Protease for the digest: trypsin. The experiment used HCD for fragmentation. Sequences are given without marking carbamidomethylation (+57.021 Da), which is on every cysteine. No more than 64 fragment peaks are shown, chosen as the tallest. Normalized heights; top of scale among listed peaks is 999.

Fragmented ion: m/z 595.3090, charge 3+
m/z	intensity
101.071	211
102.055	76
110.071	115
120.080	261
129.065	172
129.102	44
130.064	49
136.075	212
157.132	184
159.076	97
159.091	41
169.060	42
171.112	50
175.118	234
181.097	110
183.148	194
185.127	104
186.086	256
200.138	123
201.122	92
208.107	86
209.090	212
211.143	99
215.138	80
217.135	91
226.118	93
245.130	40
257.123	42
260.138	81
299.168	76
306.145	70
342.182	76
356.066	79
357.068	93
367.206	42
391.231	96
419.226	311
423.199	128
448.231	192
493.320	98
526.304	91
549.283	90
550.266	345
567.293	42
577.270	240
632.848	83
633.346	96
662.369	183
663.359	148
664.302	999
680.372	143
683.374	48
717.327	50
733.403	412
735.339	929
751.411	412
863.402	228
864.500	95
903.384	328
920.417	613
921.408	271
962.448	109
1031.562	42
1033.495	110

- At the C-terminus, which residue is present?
  The residue is arginine (R).

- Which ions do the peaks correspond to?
  a1 101.07, imm E 102.06, int(LA-CO) 157.13, int(AS) 159.08, int(LG) 171.11, y1 175.12, int(PL-CO) 183.15, int(LA) 185.13, int(GQ) 186.09, b2-H2O 208.11, b2-NH3 209.09, int(PL) 211.14, int(LM-CO) 217.14, b2 226.12, int(LM) 245.13, int(GQA) 257.12, int(LGQ) 299.17, b3-NH3 306.15, int(PLM) 342.18, b4-NH3 419.23, y7-H2O++ 423.20, y3 448.23, int(PLMLA) 526.30, b5-H2O 549.28, b5-NH3 550.27, b5 567.29, y4 577.27, b6-H2O 662.37, b6-NH3 663.36, y5 664.30, b6 680.37, y6-H2O 717.33, b7-H2O 733.40, y6 735.34, b7 751.41, y7 863.40, b8 864.50, y8-NH3 903.38, y8 920.42, b10-H2O 1031.56, y9 1033.50

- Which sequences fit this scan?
  QPPLMLALGQASECLR (prob. 99%)

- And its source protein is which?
  Ran-binding protein 10 (RANBP10, Q6VN20), residues 585 to 600.

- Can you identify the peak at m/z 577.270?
  The ion observed at m/z 577.270 is y4. It represents the last 4 residues (ECLR), charge 1+.